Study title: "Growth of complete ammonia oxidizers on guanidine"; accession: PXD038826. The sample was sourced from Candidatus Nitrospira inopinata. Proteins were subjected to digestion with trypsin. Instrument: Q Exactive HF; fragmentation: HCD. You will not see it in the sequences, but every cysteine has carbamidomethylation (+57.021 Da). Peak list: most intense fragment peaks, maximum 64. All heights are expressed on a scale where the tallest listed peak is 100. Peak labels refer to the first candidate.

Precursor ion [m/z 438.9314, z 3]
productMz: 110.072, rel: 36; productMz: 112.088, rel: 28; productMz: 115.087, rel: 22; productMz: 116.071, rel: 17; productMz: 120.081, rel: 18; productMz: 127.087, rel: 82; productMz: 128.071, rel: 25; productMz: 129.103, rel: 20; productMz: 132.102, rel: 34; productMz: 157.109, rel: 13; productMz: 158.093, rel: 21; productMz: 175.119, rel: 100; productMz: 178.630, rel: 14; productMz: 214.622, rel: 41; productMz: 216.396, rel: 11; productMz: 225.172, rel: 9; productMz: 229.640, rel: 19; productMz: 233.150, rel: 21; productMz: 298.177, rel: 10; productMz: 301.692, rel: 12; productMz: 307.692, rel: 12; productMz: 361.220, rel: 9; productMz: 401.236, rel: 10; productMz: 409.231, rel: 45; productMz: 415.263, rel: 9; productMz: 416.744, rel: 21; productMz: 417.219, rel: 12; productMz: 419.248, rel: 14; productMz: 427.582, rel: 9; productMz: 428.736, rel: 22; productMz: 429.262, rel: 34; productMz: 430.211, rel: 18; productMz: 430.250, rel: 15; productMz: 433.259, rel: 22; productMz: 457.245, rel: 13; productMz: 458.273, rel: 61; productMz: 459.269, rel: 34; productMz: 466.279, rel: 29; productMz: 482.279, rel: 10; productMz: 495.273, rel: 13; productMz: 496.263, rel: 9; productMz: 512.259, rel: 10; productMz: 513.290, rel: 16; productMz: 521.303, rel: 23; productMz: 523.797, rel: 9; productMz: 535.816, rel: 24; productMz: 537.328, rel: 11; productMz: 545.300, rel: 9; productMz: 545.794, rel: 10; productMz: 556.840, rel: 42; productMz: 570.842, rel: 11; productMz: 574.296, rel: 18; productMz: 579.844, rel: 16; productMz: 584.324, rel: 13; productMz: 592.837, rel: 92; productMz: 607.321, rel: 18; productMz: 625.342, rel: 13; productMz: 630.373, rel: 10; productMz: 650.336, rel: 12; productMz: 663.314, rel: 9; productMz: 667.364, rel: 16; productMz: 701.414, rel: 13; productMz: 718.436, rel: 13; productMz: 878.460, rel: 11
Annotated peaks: 175.12 = y1 +R | 361.22 = y3 +SV | 458.27 = y4 +P | 229.64 = y4++ | 307.69 = y5++ +R | 416.74 = y7++ +FA | 466.28 = y8++ +V | 401.24 = y10+++ +NR | 630.37 = b5 | 701.41 = b6 +A | 429.26 = b7++ +R | 521.30 = b9++ +PS | 570.84 = b10++ +V | 157.11 = y1-H2O | 158.09 = y1-NH3 | 535.82 = y9-NH3++ | 592.84 = y10-NH3++ | 233.15 = b4-H2O++ | 433.26 = precursor-NH3+++ | 112.09 = immonium R-NH3 | 120.08 = immonium F
Rank 1: LNRVFARPSVR 99%
Monoisotopic mass: 1313.7680 Da
Precursor mass error: +3.3 ppm
Intensity explained: 42%
Cleavages seen: 9 of 10
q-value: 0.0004
Protein match: Heat shock protein, Hsp20 family (NITINOP_2324, A0A0S4KVD4)
Order taken from the database: N2-R3